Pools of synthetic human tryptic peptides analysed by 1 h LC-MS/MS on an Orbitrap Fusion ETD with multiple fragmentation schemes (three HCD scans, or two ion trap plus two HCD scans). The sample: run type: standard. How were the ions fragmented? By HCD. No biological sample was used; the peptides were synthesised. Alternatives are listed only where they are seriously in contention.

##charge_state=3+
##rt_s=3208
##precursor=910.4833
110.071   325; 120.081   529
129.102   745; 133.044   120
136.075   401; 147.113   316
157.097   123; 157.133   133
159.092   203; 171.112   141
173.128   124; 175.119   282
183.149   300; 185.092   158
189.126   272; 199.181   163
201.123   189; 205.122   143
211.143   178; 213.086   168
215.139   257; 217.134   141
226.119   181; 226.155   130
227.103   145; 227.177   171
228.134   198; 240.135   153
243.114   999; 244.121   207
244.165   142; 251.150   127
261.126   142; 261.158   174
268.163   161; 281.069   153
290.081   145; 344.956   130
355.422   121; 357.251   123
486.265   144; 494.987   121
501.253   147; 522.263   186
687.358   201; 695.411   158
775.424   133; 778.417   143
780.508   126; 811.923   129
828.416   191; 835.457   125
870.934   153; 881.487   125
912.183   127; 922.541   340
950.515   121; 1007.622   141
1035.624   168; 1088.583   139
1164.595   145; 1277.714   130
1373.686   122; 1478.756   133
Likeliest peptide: PLRTINLNLC[Carbamidomethyl]EQLDVDVTLNFNK
Confidence in the match: 90%
Alternatives: -
Formula: C119H197N33O38S | Monoisotopic mass: 2728.4218 Da | Precursor mass error: +2.3 ppm | Measured neutral mass: 2728.428 Da | Residues whose order the peaks leave open: P1-L2, R3-N6, L7-N8, C10-L13, D14-D16, V17-L19, N20-F21
Explained peaks: 147.113 -> y1 | 261.158 -> y2 | 522.263 -> y4 | 835.457 -> y7 | 1164.595 -> y10 | 211.143 -> b2 | 695.411 -> b6 | 922.541 -> b8 | 1035.624 -> b9 | 129.102 -> y1-18 | 175.119 -> b3-18^2 | 881.487 -> b15-18^2 | 183.149 -> a2 | 120.081 -> imm F | 133.044 -> imm C(cam)